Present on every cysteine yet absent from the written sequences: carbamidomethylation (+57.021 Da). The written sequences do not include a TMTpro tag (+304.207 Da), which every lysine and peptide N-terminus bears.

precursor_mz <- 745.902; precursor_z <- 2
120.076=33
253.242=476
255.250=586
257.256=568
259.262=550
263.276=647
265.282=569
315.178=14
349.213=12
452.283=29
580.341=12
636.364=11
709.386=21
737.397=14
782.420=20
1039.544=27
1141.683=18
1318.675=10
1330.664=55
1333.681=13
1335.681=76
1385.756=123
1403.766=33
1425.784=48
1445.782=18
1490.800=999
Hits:
1. FQEKEDS [high, 90%]
Calculated monoisotopic mass: 1489.7910 Da
Cleavages seen: 5 of 6
Protein match: DNA-directed RNA polymerase subunit (Polr1h, G3HVU7)
Protein positions: 117-123
Organism: Cricetulus griseus
Peak assignments: 782.420 (y4) | 452.283 (b1) | 580.341 (b2) | 709.386 (b3) | 1141.683 (b4) | 1385.756 (b6) | 1490.800 (precursor)

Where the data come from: The specimen is from Cricetulus griseus. Digestion enzyme: trypsin. Acquired on timsTOF Pro.